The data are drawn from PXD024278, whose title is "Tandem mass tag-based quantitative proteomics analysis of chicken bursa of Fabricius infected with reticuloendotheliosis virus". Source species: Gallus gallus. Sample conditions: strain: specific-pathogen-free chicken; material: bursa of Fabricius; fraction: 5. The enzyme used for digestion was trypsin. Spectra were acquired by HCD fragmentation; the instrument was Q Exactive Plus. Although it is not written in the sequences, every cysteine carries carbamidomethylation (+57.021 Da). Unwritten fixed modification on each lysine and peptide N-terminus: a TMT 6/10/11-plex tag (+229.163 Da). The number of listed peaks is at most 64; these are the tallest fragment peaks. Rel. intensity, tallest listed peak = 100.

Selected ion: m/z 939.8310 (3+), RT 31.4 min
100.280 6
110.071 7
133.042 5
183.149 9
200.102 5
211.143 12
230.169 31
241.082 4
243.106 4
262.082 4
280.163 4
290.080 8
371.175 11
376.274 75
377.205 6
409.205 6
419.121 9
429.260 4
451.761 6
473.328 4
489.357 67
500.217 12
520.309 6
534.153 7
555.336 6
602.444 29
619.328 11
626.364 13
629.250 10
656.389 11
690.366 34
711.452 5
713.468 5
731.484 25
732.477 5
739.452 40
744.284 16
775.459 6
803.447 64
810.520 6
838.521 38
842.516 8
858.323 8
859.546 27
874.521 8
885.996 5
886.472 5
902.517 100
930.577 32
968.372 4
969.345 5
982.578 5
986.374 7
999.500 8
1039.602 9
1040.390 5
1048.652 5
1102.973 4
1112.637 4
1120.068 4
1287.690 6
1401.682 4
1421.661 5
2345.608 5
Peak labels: 133.042 [imm(C(cam))], 183.149 [int(PL-CO)], 200.102 [int(QA)], 211.143 [int(PL)], 230.169 [intact tag], 243.106 [int(NQ)], 262.082 [int(CE-CO)], 290.080 [int(CE)], 371.175 [int(PLC)], 376.274 [y1], 377.205 [b1], 419.121 [int(CEE)], 489.357 [y2], 500.217 [int(PLCE)], 602.444 [y3], 619.328 [b3], 626.364 [b4-CH4SO], 690.366 [b4], 713.468 [y4-H2O], 731.484 [y4], 739.452 [b5-CH4SO], 744.284 [int(PLCEED)], 775.459 [a5], 803.447 [b5], 838.521 [b6-CH4SO], 842.516 [y5-NH3], 859.546 [y5], 874.521 [a6], 902.517 [b6], 930.577 [y6], 999.500 [y15-NH3++], 1048.652 [b8-CH4SO], 1287.690 [y9]
Leading candidate: M(ox)LEALVPLCEEDNQAQEIIK
Probability: 99%
Also possible: nothing close
Molecular formula: C116[13C]8H207N27[15N]2O40S2 | Theoretical neutral mass: 2816.4706 Da | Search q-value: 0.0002 | Precursor neutral mass: 2816.471 Da | Residues whose order the peaks leave open: L2-E3, P7-E11, D12-Q14